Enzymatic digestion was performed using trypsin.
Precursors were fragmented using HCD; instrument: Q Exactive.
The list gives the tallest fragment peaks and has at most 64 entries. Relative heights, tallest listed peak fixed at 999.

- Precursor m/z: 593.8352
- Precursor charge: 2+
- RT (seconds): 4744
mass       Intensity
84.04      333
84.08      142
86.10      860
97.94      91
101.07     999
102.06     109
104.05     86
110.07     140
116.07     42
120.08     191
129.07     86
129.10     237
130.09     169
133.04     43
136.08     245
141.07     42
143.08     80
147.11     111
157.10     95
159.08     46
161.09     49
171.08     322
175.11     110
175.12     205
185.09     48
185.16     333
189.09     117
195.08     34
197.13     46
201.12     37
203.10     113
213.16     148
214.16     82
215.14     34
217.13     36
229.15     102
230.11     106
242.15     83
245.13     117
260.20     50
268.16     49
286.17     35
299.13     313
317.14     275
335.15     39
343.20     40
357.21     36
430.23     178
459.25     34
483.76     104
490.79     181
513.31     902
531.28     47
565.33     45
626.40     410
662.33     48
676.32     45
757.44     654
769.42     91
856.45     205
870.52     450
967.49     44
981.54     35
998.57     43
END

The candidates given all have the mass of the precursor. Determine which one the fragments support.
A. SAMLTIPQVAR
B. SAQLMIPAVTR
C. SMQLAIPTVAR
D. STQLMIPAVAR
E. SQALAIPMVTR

Candidate D, STQLMIPAVAR. Matched b and y ions per candidate: 2 for A, 2 for B, 1 for C, 9 for D and 1 for E.

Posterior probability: 99%
Assigned peaks:
84.04,imm Q-NH3
86.10,imm L/I
101.07,imm Q
104.05,imm M
161.09,a2
171.08,b2-H2O
175.12,y1
189.09,b2
214.16,internal QL-CO
217.13,internal LM-CO
230.11,internal TQ
242.15,internal QL
245.13,internal LM
268.16,internal PAV
299.13,b3-H2O
317.14,b3
343.20,internal TQL
430.23,b4
513.31,y5
626.40,y6
757.44,y7
870.52,y8
981.54,y9-NH3
998.57,y9